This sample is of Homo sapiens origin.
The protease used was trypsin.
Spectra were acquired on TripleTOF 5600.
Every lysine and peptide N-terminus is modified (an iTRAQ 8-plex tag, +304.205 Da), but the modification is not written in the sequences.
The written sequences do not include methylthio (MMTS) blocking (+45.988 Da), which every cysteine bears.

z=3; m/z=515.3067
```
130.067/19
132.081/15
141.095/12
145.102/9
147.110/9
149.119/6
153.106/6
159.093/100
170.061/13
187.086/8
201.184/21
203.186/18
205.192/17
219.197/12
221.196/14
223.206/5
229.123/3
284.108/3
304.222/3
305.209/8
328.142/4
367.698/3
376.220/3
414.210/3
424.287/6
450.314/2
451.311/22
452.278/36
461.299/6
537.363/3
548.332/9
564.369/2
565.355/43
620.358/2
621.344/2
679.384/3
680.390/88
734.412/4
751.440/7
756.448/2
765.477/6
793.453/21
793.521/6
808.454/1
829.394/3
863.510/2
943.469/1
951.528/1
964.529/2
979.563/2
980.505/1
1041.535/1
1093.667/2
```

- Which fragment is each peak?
  451.311 -> y1 +K; 751.440 -> y3 +WN; 376.220 -> y3(2+); 452.278 -> b1 +F; 565.355 -> b2 +L; 680.390 -> b3 +D; 979.563 -> b5 +LW; 548.332 -> y2-NH3; 734.412 -> y3-NH3; 424.287 -> a1; 537.363 -> a2; 414.210 -> internal LWN; 159.093 -> immonium W; 305.209 -> whole tag

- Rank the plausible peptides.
  FLDLWNK
Match probability: 99%

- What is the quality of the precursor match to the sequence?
  Calc. m/z 515.3079, error -2.4 ppm.